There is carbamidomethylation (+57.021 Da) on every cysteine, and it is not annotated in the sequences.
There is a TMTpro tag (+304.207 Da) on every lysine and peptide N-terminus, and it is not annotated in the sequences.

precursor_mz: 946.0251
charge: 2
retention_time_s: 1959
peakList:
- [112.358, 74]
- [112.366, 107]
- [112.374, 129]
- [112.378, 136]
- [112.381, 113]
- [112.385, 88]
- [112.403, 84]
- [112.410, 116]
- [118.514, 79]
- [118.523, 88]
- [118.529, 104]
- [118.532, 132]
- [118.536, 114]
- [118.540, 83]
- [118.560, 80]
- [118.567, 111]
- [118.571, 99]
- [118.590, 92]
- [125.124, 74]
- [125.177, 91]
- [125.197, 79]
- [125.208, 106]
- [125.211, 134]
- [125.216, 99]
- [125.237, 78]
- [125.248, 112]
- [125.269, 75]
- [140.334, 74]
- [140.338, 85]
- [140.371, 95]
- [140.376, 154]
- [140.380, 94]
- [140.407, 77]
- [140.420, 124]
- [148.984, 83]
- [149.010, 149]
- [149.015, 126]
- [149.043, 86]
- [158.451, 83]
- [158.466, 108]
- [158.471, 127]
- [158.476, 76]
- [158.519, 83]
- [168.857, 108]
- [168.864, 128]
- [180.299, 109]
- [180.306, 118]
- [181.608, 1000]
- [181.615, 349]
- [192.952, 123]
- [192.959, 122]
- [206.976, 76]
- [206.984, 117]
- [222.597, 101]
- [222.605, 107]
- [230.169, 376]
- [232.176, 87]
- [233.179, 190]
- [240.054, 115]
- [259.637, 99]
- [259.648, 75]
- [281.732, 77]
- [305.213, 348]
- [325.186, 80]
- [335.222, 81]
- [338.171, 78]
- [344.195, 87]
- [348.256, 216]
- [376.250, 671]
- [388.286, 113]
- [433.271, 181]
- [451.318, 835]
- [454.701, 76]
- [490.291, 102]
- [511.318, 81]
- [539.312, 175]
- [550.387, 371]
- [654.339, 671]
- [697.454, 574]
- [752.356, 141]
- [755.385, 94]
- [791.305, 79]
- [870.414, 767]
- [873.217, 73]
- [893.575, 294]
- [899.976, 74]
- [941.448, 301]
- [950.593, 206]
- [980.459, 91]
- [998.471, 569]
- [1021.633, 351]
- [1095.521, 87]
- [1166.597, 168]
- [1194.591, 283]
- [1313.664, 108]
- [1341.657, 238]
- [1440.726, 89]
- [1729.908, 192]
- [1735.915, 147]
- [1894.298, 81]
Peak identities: 451.32 is y1+ +K, 550.39 is y2+ +V, 697.45 is y3+ +F, 893.58 is y5+ +PV, 950.59 is y6+ +G, 1021.63 is y7+ +A, 511.32 is y7++, 376.25 is b1+ +A, 539.31 is b2+ +Y, 654.34 is b3+ +D, 755.39 is b4+ +T, 870.41 is b5+ +D, 941.45 is b6+ +A, 998.47 is b7+ +G, 1095.52 is b8+ +P, 1194.59 is b9+ +V, 1341.66 is b10+ +F, 1440.73 is b11+ +V, 980.46 is b7-H2O+, 348.26 is a1+, 1166.60 is a9+, 1313.66 is a10+, 325.19 is int(AGPV), 344.20 is int(PVF), 305.21 is tag ion
Possible identities:
#1 AYDTDAGPVFVK [99%]
Mods: only the fixed ones
Calculated mass: 1890.0384 Da
Precursor error: -1.5 ppm
Share of listed intensity explained: 46%
Protein match: Fructosamine-3-kinase (FN3K, Q9H479)
Organism: Homo sapiens
Observed mass: 1890.036 Da

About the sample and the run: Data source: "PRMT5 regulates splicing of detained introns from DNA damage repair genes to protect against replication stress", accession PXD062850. The origin of the sample is Homo sapiens. The sample: material: Merkel cell carcinoma cells. The protein sample was treated with trypsin for digestion. Mass spectrometer: Orbitrap Eclipse. Fragmentation method: HCD.